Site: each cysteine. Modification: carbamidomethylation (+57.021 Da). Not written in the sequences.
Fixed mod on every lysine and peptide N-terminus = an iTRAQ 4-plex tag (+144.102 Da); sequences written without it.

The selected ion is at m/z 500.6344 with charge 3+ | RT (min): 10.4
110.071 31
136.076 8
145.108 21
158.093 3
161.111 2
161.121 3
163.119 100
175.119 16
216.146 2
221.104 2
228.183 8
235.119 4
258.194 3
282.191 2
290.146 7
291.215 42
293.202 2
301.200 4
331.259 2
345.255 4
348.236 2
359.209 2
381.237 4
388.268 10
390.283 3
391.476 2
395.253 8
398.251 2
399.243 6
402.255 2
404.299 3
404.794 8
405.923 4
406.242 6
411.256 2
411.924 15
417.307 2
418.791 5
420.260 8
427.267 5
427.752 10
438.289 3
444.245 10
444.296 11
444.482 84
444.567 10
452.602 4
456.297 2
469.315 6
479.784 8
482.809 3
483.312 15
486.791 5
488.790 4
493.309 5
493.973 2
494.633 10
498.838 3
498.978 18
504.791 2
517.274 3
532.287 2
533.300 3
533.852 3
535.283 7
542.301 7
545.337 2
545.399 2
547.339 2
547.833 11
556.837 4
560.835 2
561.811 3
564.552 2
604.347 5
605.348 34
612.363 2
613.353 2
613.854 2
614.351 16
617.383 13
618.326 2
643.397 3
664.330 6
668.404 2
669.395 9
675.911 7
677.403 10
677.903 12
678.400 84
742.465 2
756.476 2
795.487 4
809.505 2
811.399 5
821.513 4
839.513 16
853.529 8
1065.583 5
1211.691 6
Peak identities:
m/z 291.215: y1
m/z 406.242: y2
m/z 535.283: y3
m/z 664.330: y4
m/z 811.399: y5
m/z 542.301: y6++
m/z 417.307: b1
m/z 345.255: b2++
m/z 418.791: b3++
m/z 483.312: b4++
m/z 547.833: b5++
m/z 605.348: b6++
m/z 517.274: y3-H2O
m/z 1065.583: y6-H2O
m/z 533.300: y6-H2O++
m/z 494.633: precursor-H2O+++
m/z 145.108: whole tag
Putative peptide: KKFEEDK
Confidence: 99%
Not ruled out: none
Modified residues: only the fixed ones | Molecular formula: C57[13C]12H114N14[15N]4O18 | Monoisotopic mass: 1498.8842 Da | Precursor mass error: -1.9 ppm | Share of listed intensity explained: 21%

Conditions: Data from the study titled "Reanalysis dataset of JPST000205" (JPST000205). The sample under study is from Homo sapiens. Sample conditions: strain: HCT116; material: cells; health: colorectal cancer; itraq mix: metastatic clone (116, 117) vs non-metastatic parent clone (114, 115). Cleaved with trypsin. What were the spectra measured on? LTQ Orbitrap Velos.